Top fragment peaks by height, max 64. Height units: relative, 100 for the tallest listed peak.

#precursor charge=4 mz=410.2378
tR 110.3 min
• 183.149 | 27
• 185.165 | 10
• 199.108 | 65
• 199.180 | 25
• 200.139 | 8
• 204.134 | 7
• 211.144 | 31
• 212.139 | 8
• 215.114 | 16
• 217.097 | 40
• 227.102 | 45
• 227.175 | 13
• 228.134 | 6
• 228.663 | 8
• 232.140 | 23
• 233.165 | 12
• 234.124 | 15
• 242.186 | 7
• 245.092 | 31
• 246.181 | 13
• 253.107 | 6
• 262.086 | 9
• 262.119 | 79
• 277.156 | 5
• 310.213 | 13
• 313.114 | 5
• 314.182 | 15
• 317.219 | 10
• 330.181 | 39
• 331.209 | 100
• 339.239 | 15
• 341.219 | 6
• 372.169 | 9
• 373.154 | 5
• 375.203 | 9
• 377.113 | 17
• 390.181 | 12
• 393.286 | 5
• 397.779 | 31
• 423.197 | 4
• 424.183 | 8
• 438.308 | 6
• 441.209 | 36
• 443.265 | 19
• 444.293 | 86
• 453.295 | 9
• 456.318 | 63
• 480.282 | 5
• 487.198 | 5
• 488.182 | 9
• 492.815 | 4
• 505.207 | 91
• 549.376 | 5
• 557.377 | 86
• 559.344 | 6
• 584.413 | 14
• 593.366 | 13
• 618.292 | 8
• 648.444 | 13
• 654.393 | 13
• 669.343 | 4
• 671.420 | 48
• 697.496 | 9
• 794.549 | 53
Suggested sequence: KM[Oxidation]NDLPEPLKPLVK
Est. probability: 99%
PTMs: oxidation on M2 | Molecular formula: C74H128N18O21S | Theoretical neutral mass: 1636.9222 Da | Mass error: -0.1 ppm | Bonds covered: 8 of 13 | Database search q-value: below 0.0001 | Source protein: ATP synthase subunit alpha (atpA, Q8KAW8) | Taxon: Chlorobaculum tepidum | Neutral mass: 1636.922 Da | Order not fixed by the main ion series: K1-N3, P6-E7, P11-L12, V13-K14
What each peak is: [(246.181, "y2"), (456.318, "y4"), (228.663, "y4++"), (584.413, "y5"), (697.496, "y6"), (794.549, "y7"), (397.779, "y7++"), (390.181, "b3"), (505.207, "b4"), (253.107, "b4++"), (618.292, "b5"), (438.308, "y4-H2O"), (453.295, "y8-H2O++"), (212.139, "b2-CH4SO"), (372.169, "b3-H2O"), (373.154, "b3-NH3"), (441.209, "b4-CH4SO"), (487.198, "b4-H2O"), (488.182, "b4-NH3"), (310.213, "int PLV"), (339.239, "int PLK"), (377.113, "int M[Oxidation]ND"), (549.376, "int PLKPL"), (648.444, "int PLKPLV")]
Probably mixed in: FNLLVGR (2+, m/z 409.75): y2 232.140, b2 262.119, y3 331.209, b3 375.203, y4 444.293, y5 557.377, y6 671.420

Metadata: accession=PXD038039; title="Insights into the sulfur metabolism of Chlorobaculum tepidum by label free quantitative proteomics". The analysed material came from Chlorobaculum tepidum TLS. Sample details: material: whole cell lysate; time: 40 hours post incubation. The peptides result from digestion with trypsin. Peptide fragmentation: HCD.